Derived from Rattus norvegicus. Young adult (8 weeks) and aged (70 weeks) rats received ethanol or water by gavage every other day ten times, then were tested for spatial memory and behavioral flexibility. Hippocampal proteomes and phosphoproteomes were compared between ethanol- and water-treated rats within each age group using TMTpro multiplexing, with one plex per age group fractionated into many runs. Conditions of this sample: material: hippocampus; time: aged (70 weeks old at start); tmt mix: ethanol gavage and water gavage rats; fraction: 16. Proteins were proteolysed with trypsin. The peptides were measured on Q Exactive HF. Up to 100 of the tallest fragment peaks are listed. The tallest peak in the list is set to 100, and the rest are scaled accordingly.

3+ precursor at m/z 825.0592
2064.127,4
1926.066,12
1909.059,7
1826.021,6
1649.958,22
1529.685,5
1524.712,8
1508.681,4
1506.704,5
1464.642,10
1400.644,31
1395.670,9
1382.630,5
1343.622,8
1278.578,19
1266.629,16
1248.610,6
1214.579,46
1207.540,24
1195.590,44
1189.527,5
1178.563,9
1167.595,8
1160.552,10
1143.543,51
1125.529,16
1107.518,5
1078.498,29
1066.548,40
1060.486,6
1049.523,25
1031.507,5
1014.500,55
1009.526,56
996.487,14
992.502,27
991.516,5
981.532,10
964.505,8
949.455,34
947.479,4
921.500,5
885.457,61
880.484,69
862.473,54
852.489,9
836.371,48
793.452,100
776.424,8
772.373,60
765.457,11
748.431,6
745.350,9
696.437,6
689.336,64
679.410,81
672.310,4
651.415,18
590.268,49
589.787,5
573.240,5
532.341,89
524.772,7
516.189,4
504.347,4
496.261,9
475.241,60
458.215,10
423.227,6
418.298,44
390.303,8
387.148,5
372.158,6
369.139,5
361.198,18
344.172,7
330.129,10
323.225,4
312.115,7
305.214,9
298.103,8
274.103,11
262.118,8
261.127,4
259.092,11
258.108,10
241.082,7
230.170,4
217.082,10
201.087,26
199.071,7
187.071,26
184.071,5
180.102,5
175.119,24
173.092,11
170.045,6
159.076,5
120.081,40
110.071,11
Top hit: [+304.2071]-LNFNSEGEAEELM[+15.9949]VDNWR
ID confidence: 99%
Theoretical neutral mass: 2472.1552 Da
Error: +0.2 ppm
Backbone bonds with an ion: 17 of 17
From protein: Carbonic anhydrase 2 (Ca2, P27139)
Organism: Rattus norvegicus
Residues the ladder does not order: none
Peak identities: y1 175.119 | y2 361.198 | y3 475.241 | y4 590.268 | y5 689.336 | y6 836.371 | y7 949.455 | y8 1078.498 | y9 1207.540 | y10 1278.578 | y12 1464.642 | b1 418.298 | b2 532.341 | b3 679.410 | b4 793.452 | b5 880.484 | b6 1009.526 | b7 1066.548 | b8 1195.590 | b9 1266.629 | b10 1395.670 | b11 1524.712 | y2-17 344.172 | y3-17 458.215 | y4-17 573.240 | y5-17 672.310 | y6-64 772.373 | y7-64 885.457 | y8-64 1014.500 | y8-18 1060.486 | y9-64 1143.543 | y9-18 1189.527 | y10-64 1214.579 | y11-64 1343.622 | y12-64 1400.644 | y13-64 1529.685 | b4-17 776.424 | b5-18 862.473 | b6-18 991.516 | b6-17 992.502 | b7-17 1049.523 | b8-17 1178.563 | b9-18 1248.610 | b11-18 1506.704 | a1 390.303 | a2 504.347 | a3 651.415 | a4 765.457 | a5 852.489 | a6 981.532 | a8 1167.595 | internal EG-28 159.076 | internal EA-28 173.092 | internal EG 187.071 | internal SE-18 199.071 | internal EA 201.087 | internal SE 217.082 | internal EE-18 241.082 | internal GEA 258.108 | internal EE 259.092 | internal LM[+15.9949] 261.127 | internal NF 262.118 | internal SEG 274.103 | internal EAE 330.129 | internal EGEA 387.148 | imm. F 120.081 | tag ion 305.214